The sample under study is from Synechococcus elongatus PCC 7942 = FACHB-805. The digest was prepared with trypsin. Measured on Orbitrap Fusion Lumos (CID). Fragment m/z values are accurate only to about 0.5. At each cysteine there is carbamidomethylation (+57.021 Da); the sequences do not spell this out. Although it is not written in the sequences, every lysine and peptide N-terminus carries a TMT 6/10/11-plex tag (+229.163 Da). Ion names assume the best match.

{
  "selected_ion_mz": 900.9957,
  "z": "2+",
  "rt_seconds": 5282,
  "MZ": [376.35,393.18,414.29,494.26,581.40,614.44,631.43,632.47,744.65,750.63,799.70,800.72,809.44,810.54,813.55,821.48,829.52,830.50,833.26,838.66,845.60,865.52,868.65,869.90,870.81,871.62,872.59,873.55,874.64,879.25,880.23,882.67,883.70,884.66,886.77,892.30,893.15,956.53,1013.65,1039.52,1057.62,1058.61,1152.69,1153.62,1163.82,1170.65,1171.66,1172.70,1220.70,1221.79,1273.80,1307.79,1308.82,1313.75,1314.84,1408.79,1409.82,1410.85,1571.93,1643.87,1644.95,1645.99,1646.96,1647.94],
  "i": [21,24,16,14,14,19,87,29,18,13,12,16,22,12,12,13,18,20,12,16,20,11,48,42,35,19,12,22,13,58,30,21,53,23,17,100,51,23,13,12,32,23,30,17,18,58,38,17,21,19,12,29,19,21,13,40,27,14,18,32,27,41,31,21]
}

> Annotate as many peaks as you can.
393.18 b1+; 494.26 b2+; 581.40 b3+; 614.44 y5-NH3+; 631.43 y5+; 632.47 y5+ 13C; 744.65 y6+; 809.44 b6+; 810.54 b6+ 13C; 845.60 y7+; 892.30 parent-H2O++; 956.53 b7+; 1039.52 b8-H2O+; 1057.62 b8+; 1058.61 b8+ 13C; 1152.69 b9-H2O+; 1163.82 y10+; 1170.65 b9+; 1171.66 b9+ 13C; 1220.70 y11+; 1221.79 y11+ 13C; 1307.79 y12+; 1308.82 y12+ 13C; 1408.79 y13+; 1409.82 y13+ 13C

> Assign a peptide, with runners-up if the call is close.
YTSGGNFTIPIVFR, probability 99%

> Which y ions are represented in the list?
y5, y6, y7, y10, y11, y12 and y13.